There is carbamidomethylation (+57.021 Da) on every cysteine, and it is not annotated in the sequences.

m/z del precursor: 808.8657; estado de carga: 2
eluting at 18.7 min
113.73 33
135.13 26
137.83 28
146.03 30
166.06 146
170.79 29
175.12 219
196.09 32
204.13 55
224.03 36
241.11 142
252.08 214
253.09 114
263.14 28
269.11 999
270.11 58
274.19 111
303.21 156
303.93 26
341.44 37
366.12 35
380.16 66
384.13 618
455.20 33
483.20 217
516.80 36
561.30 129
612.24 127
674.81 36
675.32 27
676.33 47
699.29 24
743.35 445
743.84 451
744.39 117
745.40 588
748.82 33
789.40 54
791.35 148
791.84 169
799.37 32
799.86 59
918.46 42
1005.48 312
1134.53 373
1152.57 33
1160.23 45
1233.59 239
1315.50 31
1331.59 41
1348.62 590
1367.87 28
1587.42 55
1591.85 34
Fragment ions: 175.12: y1, 303.21: y2, 561.30: y4, 676.33: y5, 789.40: y6, 918.46: y7, 1005.48: y8, 1134.53: y9, 1233.59: y10, 1348.62: y11, 674.81: y11(2+), 743.35: y12(2+), 269.11: b2, 384.13: b3, 483.20: b4, 612.24: b5, 699.29: b6, 1331.59: y11-NH3, 366.12: b3-H2O, 241.11: a2, 455.20: a4, 799.86: precursor-H2O(2+), 253.09: int(HD), 743.84: y12(2+)+i
Proposed sequence: MHDVESELDEEKR
Assignment confidence: 99%
Not ruled out: -
PTMs: none
Chemical formula: C65H105N19O27S
Monoisotopic mass: 1615.7148 Da
Intensity explained: 70%
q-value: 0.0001
Protein: Paramyosin (PSYICH_LOCUS13448, A0A9P0GES1)
Protein's organism: Psylliodes chrysocephalus
Precursor neutral mass: 1615.717 Da
Stretches of unproven order: none

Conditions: Sample organism: Psylliodes chrysocephalus. Sample conditions: material: whole body, adult females (pool of 4). Protease for the digest: trypsin. How were the spectra acquired? On Q Exactive, using HCD.